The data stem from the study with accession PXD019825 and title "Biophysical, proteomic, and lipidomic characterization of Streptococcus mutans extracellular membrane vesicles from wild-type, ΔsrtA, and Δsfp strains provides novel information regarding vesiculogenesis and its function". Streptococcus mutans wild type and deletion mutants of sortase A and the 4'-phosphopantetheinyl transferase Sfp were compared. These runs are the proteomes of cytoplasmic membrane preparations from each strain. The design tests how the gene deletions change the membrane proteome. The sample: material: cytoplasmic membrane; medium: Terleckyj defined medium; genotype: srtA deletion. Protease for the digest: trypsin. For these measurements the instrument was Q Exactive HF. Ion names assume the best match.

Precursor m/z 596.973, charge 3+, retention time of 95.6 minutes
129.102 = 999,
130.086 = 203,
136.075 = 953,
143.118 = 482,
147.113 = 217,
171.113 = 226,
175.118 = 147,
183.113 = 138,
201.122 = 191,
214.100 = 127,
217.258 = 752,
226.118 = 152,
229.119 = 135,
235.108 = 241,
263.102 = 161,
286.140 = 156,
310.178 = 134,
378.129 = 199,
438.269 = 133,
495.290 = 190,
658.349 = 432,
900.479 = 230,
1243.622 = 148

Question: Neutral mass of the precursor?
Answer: 1787.897 Da; that is (m/z − 1.00728) times 3.

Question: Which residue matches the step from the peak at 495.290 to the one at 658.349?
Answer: Difference 163.059, in line with tyrosine (Y) (residue mass 163.063).

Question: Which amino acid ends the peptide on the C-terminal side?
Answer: K (lysine).

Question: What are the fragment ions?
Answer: 147.11 y1 +K; 310.18 y2 +Y; 438.27 y3 +K; 495.29 y4 +G; 658.35 y5 +Y; 900.48 y7 +EL; 1243.62 y10 +DDL; 171.11 b2 +LG; 129.10 y1-H2O; 130.09 y1-NH3; 143.12 a2; 201.12 int(ID-CO); 229.12 int(ID); 235.11 int(DF-CO); 263.10 int(DF); 286.14 int(GID); 378.13 int(DFD); 136.08 imm Y

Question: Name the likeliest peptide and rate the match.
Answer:
- LGIDFDDLELYGKYK, almost certain